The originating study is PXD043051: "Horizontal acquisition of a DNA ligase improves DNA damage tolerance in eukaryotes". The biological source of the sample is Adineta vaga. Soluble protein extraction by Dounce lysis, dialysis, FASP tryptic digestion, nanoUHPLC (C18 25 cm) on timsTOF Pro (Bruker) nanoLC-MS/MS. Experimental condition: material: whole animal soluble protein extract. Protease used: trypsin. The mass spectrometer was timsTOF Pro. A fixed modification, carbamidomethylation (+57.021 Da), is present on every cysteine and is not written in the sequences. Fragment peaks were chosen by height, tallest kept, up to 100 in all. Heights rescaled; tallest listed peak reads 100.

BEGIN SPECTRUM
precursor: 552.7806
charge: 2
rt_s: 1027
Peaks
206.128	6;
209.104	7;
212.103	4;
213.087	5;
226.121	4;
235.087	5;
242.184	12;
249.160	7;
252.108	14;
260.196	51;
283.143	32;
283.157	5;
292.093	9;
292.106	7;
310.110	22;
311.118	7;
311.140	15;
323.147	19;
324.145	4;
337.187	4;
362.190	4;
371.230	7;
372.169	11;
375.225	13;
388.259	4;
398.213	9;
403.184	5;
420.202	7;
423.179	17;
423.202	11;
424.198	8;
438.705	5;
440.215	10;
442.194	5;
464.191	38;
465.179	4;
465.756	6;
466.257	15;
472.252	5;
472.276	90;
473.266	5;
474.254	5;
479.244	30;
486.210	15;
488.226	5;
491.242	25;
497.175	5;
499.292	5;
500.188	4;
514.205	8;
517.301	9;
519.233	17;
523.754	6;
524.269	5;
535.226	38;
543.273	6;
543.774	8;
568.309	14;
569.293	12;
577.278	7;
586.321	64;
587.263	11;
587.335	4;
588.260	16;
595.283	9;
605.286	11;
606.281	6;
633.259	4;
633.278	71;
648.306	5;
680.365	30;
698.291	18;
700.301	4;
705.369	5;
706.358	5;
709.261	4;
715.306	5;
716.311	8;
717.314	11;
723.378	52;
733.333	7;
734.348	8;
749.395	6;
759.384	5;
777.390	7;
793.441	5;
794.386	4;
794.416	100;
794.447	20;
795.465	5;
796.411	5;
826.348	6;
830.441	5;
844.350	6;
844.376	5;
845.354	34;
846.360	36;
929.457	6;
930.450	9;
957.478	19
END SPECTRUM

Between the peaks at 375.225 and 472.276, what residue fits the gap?
Between the peaks lies a gap of 97.051, matching proline (P), for which the residue mass is 97.053.

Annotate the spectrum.
  260.196 y2 +LK
  375.225 y3 +D
  472.276 y4 +P
  586.321 y5 +N
  723.378 y6 +H
  362.190 y6++
  794.416 y7 +A
  957.478 y8 +Y
  479.244 y8++
  311.140 b2 +FY
  519.233 b4 +AH
  633.278 b5 +N
  845.354 b7 +PD
  423.179 b7++
  242.184 y2-H2O
  568.309 y5-H2O
  569.293 y5-NH3
  705.369 y6-H2O
  706.358 y6-NH3
  777.390 y7-NH3
  283.143 a2
  491.242 a4
  605.286 a5
  543.774 p-H2O++
  209.104 int. AH
  212.103 int. NP
  213.087 int. PD
  252.108 int. HN
  323.147 int. AHN
  372.169 int. YAH
  420.202 int. AHNP
  440.215 int. NPDL
  464.191 int. HNPD
  486.210 int. YAHN
  846.360 b7 isotope

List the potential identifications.
FYAHNPDLK (99%)
Apparently also in the isolation window: GDHIYEQIK (2+, m/z 551.78): y4 517.301, y5 680.365, b6 715.306, y6 793.441